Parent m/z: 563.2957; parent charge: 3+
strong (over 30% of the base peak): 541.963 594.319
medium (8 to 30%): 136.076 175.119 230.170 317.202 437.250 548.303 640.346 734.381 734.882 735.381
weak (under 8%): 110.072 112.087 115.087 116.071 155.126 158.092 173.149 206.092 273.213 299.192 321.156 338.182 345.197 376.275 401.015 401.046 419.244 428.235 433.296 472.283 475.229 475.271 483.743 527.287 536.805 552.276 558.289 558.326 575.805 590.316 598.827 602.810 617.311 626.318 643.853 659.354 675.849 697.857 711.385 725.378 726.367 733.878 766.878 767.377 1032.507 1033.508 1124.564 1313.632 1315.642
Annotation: imm R-NH3 112.087; imm Y 136.076; y1-NH3 158.092; y1 175.119; cleaved tag 230.170; a1 317.202; y2-NH3 321.156; y2 338.182; b1 345.197; b2-CH4SO 428.235; y3 437.250; precursor-CH4SO+++ 541.963; y7++ 548.303; y4 552.276; y8-NH3++ 590.316; y8++ 598.827; b7-H2O++ 617.311; b7++ 626.318; GK(+229.16)ED internal 659.354; b8++ 675.849
Peptide matches:
1) (+229.16)-DM(+15.99)TGK(+229.16)EDVYR: 99%
Theoretical neutral mass: 1686.8653 Da | Mass error: +0.0 ppm | Share of listed intensity explained: 54% | Species: Rattus norvegicus | Order not fixed by the main ion series: G4-E6

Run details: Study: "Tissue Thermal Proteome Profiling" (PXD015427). Sample organism: Rattus norvegicus. Proteins were digested with trypsin. Instrument used: Q Exactive. Fragmentation used: HCD.